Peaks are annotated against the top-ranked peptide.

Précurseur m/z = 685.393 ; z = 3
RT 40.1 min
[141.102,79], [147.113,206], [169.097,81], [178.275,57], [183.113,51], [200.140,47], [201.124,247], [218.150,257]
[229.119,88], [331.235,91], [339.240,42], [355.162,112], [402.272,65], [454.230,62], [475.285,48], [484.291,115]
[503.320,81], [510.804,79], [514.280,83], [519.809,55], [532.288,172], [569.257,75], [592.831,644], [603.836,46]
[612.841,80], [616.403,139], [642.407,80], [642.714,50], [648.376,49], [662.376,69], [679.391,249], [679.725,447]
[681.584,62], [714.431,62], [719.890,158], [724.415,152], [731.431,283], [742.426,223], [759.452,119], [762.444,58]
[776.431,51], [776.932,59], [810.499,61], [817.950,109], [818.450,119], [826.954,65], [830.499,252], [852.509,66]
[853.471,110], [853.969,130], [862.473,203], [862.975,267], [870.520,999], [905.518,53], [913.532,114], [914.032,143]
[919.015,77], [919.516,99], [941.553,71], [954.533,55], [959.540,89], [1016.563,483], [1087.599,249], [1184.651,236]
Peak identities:
141.10: internal-PA-28
147.11: y1
169.10: internal-PA
200.14: y2-18
201.12: a2
218.15: y2
229.12: b2
331.24: y3
339.24: internal-PLK
355.16: internal-PAGE
402.27: y4
454.23: internal-PAGEV
475.29: b8-18^2+
484.29: b8^2+
503.32: y5
510.80: b9-18^2+
514.28: b4-18
519.81: b9^2+
532.29: b4
569.26: internal-PAGEVD
592.83: y12^2+
603.84: b11-18^2+
612.84: b11^2+
616.40: y6
662.38: b12^2+
679.39: precursor-18^3+
679.73: precursor-17^3+
714.43: a6
719.89: b13^2+
724.42: b6-18
731.43: y7
742.43: b6
776.43: b14^2+
776.93: b14^2+ M+1
817.95: b15-18^2+
818.45: b15-18^2+ M+1
826.95: b15^2+
830.50: y8
852.51: b7-18
853.47: b16-18^2+
853.97: b16-18^2+ M+1
862.47: b16^2+
862.98: b16^2+ M+1
870.52: b7
913.53: y17^2+
914.03: y17^2+ M+1
919.02: b17^2+
919.52: b17^2+ M+1
954.53: b18^2+
959.54: y9
1016.56: y10
1087.60: y11
1184.65: y12
Call: EVFRPLKPAGEVDLTALAK, 0.99
Calculated monoisotopic mass: 2053.1572 Da; Explained intensity: 92%; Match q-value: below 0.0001; Residues the ladder does not order: E1-V2, F3-R4, P5-L6

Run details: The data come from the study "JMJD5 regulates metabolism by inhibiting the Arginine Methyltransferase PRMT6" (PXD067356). Organisms in this study: Homo sapiens and Mus musculus. Experimental condition: genotype: JMJD5 catalytically dead mutant. Peptides were generated by digestion with trypsin. The instrument was Orbitrap Fusion Lumos, and the fragmentation method was HCD.